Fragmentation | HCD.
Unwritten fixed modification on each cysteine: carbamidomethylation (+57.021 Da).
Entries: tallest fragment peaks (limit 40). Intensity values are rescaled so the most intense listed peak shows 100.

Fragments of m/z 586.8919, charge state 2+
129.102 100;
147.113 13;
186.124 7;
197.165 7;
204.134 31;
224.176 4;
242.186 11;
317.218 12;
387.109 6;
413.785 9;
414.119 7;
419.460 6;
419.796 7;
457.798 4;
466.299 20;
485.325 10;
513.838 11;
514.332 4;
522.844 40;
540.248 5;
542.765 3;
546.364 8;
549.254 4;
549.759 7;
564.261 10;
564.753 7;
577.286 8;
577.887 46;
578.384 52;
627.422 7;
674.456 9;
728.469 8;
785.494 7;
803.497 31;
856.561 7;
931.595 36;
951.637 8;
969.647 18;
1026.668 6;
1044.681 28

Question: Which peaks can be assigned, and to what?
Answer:
ion	m/z
y1	147.113
y2	204.134
y3	317.218
y5	546.364
y6	674.456
y7	803.497
y8	931.595
y8++	466.299
y9	1044.681
y9++	522.844
b2	242.186
b5	627.422
b6	728.469
b7	856.561
b8	969.647
b8++	485.325
b9	1026.668
b9++	513.838
y1-H2O	129.102
y2-H2O	186.124
y7-H2O	785.494
y9-NH3++	514.332
b2-H2O	224.176
b8-H2O	951.637
prec-H2O++	577.887
prec-H2O++ iso1	578.384

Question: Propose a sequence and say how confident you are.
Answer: KLKEKTKIGK - very strong

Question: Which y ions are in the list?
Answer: y1, y2, y3, y5, y6, y7, y8 and y9.

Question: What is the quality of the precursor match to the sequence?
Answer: Referenced to the computed m/z of 586.8899, the error is +3.4 ppm.

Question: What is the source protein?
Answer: Chromodomain-helicase-DNA-binding protein 9 (CHD9, Q3L8U1), residues 587 to 596.